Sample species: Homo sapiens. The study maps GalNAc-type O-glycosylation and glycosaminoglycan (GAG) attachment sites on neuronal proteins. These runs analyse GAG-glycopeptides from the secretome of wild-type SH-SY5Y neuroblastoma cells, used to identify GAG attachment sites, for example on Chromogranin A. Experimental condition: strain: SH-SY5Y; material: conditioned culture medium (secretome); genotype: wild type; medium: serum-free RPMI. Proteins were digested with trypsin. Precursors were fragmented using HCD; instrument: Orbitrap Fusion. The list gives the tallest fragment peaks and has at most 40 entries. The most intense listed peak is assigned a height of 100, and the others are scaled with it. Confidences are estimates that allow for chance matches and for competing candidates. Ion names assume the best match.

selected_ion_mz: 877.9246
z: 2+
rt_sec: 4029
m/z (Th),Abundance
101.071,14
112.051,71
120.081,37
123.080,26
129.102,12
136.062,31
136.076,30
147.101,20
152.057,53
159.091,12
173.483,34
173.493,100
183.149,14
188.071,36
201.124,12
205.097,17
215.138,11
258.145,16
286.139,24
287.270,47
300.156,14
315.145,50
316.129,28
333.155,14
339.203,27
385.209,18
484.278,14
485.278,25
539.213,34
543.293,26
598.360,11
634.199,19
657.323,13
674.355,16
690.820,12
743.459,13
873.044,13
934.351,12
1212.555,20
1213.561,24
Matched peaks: 101.071 [Q immonium], 120.081 [F immonium], 136.076 [Y immonium], 159.091 [W immonium], 205.097 [y1+], 300.156 [b3+], 315.145 [y2-H2O+], 316.129 [y2-NH3+], 333.155 [y2+], 339.203 [internal PLQ], 539.213 [internal PYYD], 543.293 [y4+], 657.323 [b6-NH3+], 674.355 [b6+], 1212.555 [b10+], 1213.561 [b10+ isotope]
Top candidate: LGELFNPYYDPLQW - 90%
Chemical formula: C86H115N17O23
Matched intensity: 37%
Cleavages seen: 5 of 13
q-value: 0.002
Protein: Secretogranin-1 (CHGB, P05060)
Organism: Homo sapiens
Precursor neutral mass: 1753.835 Da